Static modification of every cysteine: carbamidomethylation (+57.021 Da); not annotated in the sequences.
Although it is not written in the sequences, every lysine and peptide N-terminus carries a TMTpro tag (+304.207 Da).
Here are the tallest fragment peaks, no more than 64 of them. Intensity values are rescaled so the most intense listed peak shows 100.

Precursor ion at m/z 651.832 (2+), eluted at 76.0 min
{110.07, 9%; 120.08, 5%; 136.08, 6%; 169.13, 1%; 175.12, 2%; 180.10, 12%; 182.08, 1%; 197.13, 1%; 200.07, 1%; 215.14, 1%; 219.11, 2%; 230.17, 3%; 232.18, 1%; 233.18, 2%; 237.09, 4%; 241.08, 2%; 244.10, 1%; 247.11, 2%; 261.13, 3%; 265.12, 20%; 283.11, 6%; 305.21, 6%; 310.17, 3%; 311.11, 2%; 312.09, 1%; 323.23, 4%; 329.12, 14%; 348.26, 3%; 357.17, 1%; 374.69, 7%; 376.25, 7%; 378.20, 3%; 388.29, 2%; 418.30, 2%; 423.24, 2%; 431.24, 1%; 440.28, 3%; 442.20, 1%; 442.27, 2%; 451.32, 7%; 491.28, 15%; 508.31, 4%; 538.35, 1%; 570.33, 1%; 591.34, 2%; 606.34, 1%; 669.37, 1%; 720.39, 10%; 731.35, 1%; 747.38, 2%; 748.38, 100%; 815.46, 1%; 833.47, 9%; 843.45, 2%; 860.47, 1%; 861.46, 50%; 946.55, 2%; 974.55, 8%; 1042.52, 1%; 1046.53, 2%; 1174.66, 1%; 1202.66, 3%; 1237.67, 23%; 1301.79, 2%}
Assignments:
| m/z | ion |
|---|---|
| 182.08 | y1 |
| 329.12 | y2 |
| 442.20 | y3 |
| 376.25 | b1 |
| 491.28 | b2 |
| 748.38 | b4 |
| 861.46 | b5 |
| 974.55 | b6 |
| 265.12 | y2-CH4SO |
| 311.11 | y2-H2O |
| 378.20 | y3-CH4SO |
| 731.35 | b4-NH3 |
| 843.45 | b5-H2O |
| 348.26 | a1 |
| 591.34 | a3 |
| 720.39 | a4 |
| 833.47 | a5 |
| 946.55 | a6 |
| 261.13 | internal-LM[Oxidation] |
| 136.08 | imm Y |
| 305.21 | cleaved tag |
Best hit: ADQELLM[Oxidation]Y
Conf.: very strong, 99%
Mods: oxidation on M7
Chemical formula: C51[13C]7H92N10[15N]2O19S
Theoretical neutral mass: 1301.6498 Da
Backbone bonds with an ion: 6 of 7
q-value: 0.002
Cleavage: one end was not made by the enzyme
Stretches of unproven order: Q3-E4

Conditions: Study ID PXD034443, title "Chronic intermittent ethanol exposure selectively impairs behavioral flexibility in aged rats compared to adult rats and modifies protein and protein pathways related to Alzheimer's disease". The material is from Rattus norvegicus. Sample details: material: hippocampus; time: aged (70 weeks old at start); tmt mix: ethanol gavage and water gavage rats; fraction: 12. Digest: trypsin. Which instrument? Q Exactive HF.